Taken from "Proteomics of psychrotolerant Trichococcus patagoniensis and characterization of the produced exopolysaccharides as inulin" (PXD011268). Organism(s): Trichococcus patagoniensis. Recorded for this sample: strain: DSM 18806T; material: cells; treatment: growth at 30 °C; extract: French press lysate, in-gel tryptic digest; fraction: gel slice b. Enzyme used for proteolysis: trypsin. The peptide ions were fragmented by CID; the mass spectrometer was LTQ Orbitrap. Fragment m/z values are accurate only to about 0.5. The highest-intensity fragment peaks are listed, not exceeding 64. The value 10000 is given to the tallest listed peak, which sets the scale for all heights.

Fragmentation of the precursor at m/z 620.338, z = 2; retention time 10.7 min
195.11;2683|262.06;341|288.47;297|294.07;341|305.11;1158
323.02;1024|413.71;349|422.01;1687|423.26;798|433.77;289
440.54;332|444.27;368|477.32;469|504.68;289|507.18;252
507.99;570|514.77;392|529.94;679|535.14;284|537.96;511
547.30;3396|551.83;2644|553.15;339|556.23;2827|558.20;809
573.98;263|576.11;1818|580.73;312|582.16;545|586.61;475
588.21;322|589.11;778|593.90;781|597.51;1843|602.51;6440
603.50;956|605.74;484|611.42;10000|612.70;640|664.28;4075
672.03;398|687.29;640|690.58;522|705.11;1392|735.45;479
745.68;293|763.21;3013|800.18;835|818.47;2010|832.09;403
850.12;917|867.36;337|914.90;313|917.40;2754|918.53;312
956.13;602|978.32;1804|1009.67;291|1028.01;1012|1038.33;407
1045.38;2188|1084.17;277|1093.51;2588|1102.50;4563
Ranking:
- HGQVLEVSKDK [secure]
PTMs: none
Molecular formula: C53H90N16O18
Theoretical neutral mass: 1238.6619 Da
Intensity explained: 65%
Bonds covered: 10 of 10
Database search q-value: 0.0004
Taxon: Trichococcus patagoniensis
Neutral mass: 1238.661 Da
Residues the ladder does not order: none
Assigned peaks:
* 262.06 = y2
* 576.11 = y5
* 705.11 = y6
* 818.47 = y7
* 917.40 = y8
* 1045.38 = y9
* 1102.50 = y10
* 551.83 = y10++
* 195.11 = b2
* 323.02 = b3
* 422.01 = b4
* 535.14 = b5
* 664.28 = b6
* 763.21 = b7
* 850.12 = b8
* 978.32 = b9
* 1093.51 = b10
* 547.30 = b10++
* 558.20 = y5-H2O
* 687.29 = y6-H2O
* 800.18 = y7-H2O
* 305.11 = b3-H2O
* 507.18 = a5
* 611.42 = precursor-H2O++
* 918.53 = y8 isotope